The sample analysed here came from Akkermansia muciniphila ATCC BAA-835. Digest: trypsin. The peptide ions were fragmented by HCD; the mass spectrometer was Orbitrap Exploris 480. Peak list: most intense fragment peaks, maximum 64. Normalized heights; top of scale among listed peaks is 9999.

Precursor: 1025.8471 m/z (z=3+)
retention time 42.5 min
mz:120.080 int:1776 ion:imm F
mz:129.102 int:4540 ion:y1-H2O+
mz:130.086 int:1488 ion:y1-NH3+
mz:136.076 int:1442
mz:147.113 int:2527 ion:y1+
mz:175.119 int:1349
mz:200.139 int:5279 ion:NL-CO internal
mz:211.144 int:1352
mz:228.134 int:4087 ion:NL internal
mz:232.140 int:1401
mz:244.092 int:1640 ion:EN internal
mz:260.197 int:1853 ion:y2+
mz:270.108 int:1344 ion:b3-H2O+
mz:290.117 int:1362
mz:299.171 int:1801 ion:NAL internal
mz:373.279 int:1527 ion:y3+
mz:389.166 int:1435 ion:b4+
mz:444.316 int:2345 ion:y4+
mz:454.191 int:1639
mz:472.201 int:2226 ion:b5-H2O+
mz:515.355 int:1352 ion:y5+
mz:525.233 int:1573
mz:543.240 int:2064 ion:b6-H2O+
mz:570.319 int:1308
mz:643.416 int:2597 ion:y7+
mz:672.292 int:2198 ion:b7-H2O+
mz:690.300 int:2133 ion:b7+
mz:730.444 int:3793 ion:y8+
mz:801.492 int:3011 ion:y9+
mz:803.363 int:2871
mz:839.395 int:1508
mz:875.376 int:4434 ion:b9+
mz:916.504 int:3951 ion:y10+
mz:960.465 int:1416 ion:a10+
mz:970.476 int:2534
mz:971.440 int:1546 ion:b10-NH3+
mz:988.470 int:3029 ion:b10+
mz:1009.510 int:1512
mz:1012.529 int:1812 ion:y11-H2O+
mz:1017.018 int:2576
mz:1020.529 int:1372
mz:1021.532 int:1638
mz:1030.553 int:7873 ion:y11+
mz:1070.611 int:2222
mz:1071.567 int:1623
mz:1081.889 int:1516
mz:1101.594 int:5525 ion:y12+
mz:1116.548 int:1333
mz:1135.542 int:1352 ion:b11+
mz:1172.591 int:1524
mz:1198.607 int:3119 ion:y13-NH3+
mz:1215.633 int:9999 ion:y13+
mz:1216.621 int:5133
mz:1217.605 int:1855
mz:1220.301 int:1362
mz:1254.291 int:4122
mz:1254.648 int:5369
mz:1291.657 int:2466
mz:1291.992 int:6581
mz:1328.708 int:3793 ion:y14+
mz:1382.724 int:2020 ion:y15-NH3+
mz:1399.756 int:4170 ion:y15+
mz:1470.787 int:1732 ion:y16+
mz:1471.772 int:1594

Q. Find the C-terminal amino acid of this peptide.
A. Residue: lysine (K).

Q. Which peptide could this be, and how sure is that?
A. ASETTAENALFNENLAALNANDASGAAALIK
Conf.: 0.99

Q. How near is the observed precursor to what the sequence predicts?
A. theoretical_mz=1025.8458; error=+1.2 ppm.

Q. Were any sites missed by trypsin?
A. No site was missed.